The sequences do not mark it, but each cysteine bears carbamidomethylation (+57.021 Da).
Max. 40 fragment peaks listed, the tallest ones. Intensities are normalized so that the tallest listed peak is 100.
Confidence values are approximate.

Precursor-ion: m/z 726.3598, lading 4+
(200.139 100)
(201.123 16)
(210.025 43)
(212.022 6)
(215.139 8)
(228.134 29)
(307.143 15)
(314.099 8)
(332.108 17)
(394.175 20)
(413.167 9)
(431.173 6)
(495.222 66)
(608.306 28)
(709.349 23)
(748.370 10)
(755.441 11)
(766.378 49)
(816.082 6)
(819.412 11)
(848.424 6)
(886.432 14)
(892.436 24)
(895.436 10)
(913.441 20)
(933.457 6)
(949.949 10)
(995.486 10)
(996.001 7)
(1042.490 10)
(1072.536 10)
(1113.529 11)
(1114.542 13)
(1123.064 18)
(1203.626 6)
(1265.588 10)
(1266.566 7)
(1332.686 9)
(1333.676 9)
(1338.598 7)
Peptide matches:
* NLDDTVTDEKLRELFAEFGTITSCK | near certain, 99%
Precursor error: +1.2 ppm
Intensity explained: 76%
Observed mass: 2901.410 Da
Residues whose order the peaks leave open: N1-L2, D3-V6, D8-F15, C24-K25
Matched peaks: y2 at 307.143, y3 at 394.175, y4 at 495.222, y5 at 608.306, y6 at 709.349, y7 at 766.378, y8 at 913.441, y9 at 1042.490, y10 at 1113.529, y18++ at 1072.536, y19++ at 1123.064, y23+++ at 892.436, b2 at 228.134, b15++ at 895.436, b17++ at 995.486, y7-H2O at 748.370, y19-NH3++ at 1114.542, b15-H2O++ at 886.432, a2 at 200.139, int. TV at 201.123, int. TI at 215.139, int. DDT-H2O at 314.099, int. DDT at 332.108

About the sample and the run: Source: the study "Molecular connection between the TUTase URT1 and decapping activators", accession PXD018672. Sample source (organism): Arabidopsis thaliana. Enzymatic digestion was performed using trypsin.